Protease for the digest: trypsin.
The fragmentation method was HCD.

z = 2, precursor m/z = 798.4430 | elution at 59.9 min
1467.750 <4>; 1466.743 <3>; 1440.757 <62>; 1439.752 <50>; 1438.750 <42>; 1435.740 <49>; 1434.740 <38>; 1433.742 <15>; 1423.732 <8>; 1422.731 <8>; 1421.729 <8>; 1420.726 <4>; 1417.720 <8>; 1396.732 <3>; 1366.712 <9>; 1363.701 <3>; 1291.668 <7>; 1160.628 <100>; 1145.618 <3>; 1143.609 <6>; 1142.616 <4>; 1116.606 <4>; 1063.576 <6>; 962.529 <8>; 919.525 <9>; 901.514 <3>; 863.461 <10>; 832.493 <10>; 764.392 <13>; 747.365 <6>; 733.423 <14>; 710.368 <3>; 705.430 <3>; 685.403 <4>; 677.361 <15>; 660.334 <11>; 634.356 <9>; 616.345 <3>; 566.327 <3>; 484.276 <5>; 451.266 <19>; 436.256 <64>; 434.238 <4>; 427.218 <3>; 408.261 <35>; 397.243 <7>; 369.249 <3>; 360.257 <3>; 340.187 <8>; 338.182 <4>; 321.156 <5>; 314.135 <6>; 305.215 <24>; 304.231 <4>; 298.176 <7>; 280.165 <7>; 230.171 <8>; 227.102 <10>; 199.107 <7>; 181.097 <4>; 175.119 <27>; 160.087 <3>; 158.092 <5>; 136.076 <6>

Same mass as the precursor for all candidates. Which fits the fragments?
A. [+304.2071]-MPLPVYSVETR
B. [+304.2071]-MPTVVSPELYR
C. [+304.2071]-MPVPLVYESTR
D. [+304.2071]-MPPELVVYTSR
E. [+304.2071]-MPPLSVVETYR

[+304.2071]-MPTVVSPELYR, listed as B.

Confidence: 0.99
Labelled peaks: 136.08 (immonium Y); 158.09 (y_1-NH3); 175.12 (y_1); 181.10 (internal PT-H2O); 199.11 (internal PT); 227.10 (internal PE); 280.17 (internal PTV-H2O); 298.18 (internal PTV); 305.22 (intact tag); 314.14 (internal SPE); 321.16 (y_2-NH3); 338.18 (y_2); 340.19 (internal PEL); 397.24 (internal PTVV); 408.26 (a_1); 427.22 (internal SPEL); 434.24 (y_3-NH3); 436.26 (b_1); 451.27 (y_3); 484.28 (internal PTVVS); 616.35 (b_3-H2O); 634.36 (b_3); 660.33 (y_5-NH3); 677.36 (y_5); 705.43 (a_4); 733.42 (b_4); 747.37 (y_6-NH3); 764.39 (y_6); 832.49 (b_5); 863.46 (y_7); 901.51 (b_6-H2O); 919.53 (b_6); 962.53 (y_8); 1063.58 (y_9); 1142.62 (y_10-H2O); 1143.61 (y_10-NH3); 1145.62 (b_8); 1160.63 (y_10)